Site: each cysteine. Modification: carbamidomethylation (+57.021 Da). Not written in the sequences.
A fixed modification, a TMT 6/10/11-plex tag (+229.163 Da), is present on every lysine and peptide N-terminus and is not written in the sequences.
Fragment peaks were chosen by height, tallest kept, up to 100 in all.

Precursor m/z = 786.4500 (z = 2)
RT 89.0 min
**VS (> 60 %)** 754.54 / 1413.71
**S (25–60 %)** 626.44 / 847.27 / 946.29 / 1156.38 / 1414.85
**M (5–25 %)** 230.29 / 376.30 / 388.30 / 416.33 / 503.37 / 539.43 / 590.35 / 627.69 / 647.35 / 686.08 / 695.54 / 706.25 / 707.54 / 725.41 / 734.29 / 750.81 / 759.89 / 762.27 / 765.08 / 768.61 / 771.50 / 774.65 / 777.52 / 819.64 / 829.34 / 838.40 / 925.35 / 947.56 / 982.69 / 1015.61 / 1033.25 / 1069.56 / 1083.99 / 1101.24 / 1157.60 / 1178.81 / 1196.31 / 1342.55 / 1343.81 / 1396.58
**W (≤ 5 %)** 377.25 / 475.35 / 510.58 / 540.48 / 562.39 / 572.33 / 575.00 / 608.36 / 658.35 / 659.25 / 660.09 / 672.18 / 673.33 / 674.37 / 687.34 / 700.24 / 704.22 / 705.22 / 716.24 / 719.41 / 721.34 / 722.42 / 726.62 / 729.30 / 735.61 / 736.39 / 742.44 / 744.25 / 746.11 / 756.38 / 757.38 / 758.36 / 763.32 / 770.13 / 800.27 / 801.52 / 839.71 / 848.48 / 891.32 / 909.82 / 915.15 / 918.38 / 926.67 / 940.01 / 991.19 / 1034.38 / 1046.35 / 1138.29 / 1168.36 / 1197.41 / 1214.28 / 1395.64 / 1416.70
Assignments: 376.30 (y1) | 539.43 (y2) | 626.44 (y3) | 725.41 (y4) | 838.40 (y5) | 925.35 (y6) | 982.69 (y7) | 1069.56 (y8) | 1156.38 (y9) | 416.33 (b1) | 503.37 (b2) | 590.35 (b3) | 647.35 (b4) | 734.29 (b5) | 847.27 (b6) | 946.29 (b7) | 608.36 (y3-H2O) | 572.33 (b3-H2O) | 716.24 (b5-H2O) | 829.34 (b6-H2O) | 1015.61 (b8-H2O) | 388.30 (a1) | 475.35 (a2) | 562.39 (a3) | 777.52 (prec-H2O^2) | 377.25 (y1 M+1) | 540.48 (y2 M+1)
ID: WSSGSLVSYK - highly likely, 90%
PTMs: only the fixed ones | Formula: C67[13C]8H116N14[15N]2O20 | Theoretical neutral mass: 1570.8761 Da | Error: +5.9 ppm | Share of listed intensity explained: 42% | Bonds covered: 9 of 9 | Measured neutral mass: 1570.885 Da

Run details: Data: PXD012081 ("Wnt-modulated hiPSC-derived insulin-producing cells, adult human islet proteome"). The biological material was derived from Homo sapiens. Experimental condition: run type: fraction series; material: hiPSC-derived pancreatic endocrine cells and adult pancreatic islets (mixed in TMT pool); extract: basic pH reversed-phase peptide fraction. The proteins had been digested by trypsin. Note that the data were acquired on Orbitrap Fusion with CID fragmentation. Fragment m/z values are accurate only to about 0.5.